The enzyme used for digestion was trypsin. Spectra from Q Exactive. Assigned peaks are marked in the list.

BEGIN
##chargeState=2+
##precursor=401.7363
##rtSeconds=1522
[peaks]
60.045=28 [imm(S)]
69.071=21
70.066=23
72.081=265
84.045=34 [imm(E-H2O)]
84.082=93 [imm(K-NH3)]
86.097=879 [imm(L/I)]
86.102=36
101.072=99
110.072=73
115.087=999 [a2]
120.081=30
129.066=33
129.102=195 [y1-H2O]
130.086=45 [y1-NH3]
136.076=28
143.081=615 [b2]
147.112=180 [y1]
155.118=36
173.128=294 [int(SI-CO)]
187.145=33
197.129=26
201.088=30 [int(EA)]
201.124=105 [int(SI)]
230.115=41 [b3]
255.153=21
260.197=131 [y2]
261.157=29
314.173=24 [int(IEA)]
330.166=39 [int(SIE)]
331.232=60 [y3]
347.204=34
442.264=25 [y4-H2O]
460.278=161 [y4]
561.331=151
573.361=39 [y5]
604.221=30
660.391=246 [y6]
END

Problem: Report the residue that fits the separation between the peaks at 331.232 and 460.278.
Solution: The separation is 129.046, consistent with glutamate (E) at residue mass 129.043.

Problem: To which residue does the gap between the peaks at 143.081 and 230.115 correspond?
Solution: Delta = 87.034; match: serine (S) (residue mass 87.032).

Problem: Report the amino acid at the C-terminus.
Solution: K (lysine).

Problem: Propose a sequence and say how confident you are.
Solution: AASIEALK
Posterior probability: 99%

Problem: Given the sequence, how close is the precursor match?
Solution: Theory gives m/z 401.7371; the error is then -2.0 ppm.

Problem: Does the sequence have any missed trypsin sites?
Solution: No, none.